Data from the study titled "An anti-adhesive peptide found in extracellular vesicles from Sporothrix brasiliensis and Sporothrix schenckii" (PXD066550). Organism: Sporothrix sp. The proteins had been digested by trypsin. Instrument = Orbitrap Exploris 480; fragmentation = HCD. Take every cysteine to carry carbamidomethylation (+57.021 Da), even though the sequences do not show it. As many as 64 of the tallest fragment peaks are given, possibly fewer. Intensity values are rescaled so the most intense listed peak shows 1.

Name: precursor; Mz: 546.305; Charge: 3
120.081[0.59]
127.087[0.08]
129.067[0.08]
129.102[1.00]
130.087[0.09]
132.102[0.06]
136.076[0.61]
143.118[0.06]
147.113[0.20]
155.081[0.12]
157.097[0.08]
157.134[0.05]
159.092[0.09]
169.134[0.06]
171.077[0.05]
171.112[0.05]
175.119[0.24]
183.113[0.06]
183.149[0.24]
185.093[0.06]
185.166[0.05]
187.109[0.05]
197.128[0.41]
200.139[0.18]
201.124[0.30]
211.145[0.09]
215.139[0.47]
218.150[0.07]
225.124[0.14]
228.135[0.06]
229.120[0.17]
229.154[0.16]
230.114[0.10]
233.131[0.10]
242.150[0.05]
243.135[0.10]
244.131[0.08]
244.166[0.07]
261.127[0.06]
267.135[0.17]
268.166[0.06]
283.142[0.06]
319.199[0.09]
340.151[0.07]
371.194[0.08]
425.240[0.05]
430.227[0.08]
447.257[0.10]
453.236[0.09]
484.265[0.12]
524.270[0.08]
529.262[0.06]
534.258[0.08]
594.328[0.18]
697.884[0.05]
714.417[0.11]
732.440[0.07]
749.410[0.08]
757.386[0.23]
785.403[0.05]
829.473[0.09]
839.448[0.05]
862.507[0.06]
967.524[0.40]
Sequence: ELDLAKPIYFQTAK (confidence 0.99)
PTMs: none; Monoisotopic mass: 1635.8872 Da; Source protein: S-adenosylmethionine synthase (SAM2, A0ABP0BT78); Stretches of unproven order: E1-L2, D3-K6, P7-I8
Fragment matches: {"Imm-F": 120.081, "y1-H2O": 129.102, "y1-NH3": 130.087, "Imm-Y": 136.076, "y1": 147.113, "internal-PI-CO": 183.149, "y2-H2O": 200.139, "y2-NH3": 201.124, "internal-PI": 211.145, "a2": 215.139, "y2": 218.150, "b2-H2O": 225.124, "internal-LD": 229.120, "internal-QT": 230.114, "b2": 243.135, "y3": 319.199, "b3-H2O": 340.151, "y4-NH3": 430.227, "y4": 447.257, "b4-H2O": 453.236, "y8(2+)": 484.265, "b5-H2O": 524.270, "y5": 594.328, "y12(2+)": 697.884, "b7-H2O": 749.410, "y6": 757.386, "b8-H2O": 862.507, "y8": 967.524}